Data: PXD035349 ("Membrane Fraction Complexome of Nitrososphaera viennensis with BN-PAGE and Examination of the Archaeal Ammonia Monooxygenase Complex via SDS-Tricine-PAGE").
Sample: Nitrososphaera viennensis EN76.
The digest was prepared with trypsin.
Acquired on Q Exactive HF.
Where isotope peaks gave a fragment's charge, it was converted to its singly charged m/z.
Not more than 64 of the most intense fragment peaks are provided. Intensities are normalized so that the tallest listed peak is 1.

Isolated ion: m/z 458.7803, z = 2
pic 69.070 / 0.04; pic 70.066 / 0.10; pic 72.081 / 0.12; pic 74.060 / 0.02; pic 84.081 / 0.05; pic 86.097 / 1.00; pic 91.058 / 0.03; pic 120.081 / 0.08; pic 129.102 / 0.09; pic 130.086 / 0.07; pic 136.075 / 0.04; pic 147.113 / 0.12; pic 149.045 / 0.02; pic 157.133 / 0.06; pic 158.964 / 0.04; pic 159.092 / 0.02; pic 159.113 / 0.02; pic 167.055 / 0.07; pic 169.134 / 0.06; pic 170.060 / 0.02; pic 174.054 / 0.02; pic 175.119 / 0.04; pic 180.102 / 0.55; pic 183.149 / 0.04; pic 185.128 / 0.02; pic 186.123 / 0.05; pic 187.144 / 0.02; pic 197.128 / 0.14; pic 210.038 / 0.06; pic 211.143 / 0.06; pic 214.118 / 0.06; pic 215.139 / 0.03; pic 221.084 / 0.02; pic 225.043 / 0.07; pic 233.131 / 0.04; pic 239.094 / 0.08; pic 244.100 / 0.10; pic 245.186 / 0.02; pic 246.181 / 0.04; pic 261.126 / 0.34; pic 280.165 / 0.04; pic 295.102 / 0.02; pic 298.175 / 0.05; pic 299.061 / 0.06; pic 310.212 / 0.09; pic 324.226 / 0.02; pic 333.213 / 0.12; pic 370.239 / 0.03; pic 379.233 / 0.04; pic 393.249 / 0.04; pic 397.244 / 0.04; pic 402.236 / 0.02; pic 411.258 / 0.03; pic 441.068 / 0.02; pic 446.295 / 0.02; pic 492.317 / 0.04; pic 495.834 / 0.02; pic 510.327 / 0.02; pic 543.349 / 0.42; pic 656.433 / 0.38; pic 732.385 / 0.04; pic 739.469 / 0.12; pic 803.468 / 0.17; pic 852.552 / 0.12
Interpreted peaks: 147.11 y1 +K; 246.18 y2 +V; 333.21 y3 +S; 446.30 y4 +I; 543.35 y5 +P; 656.43 y6 +L; 803.47 y7 +M(ox); 402.24 y7 2+; 261.13 b2 +IM(ox); 129.10 y1-H2O; 130.09 y1-NH3; 215.14 y4-NH3 2+; 739.47 y7-CH4SO; 370.24 y7-CH4SO 2+; 197.13 b2-CH4SO; 310.21 b3-CH4SO; 233.13 a2; 183.15 int LP-CO; 211.14 int LP; 280.17 int PIS-H2O; 298.18 int PIS; 324.23 int LPI; 397.24 int PISV; 411.26 int LPIS; 70.07 imm P; 72.08 imm V; 84.08 imm K-NH3; 86.10 imm L/I
Proposed sequence: IM(ox)LPISVK
P(correct): 0.99
Alternative assignments: -
Modified residues: oxidation on M2
Precursor mass error: -0.3 ppm
Backbone bonds with an ion: 7 of 7
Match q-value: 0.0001
From protein: Heat-shock protein Hsp21 (hsp21, A0A060HNM8)
Protein positions: 90-97
Taxon: Nitrososphaera viennensis
Precursor neutral mass: 915.546 Da
Order not shown by the fragments: none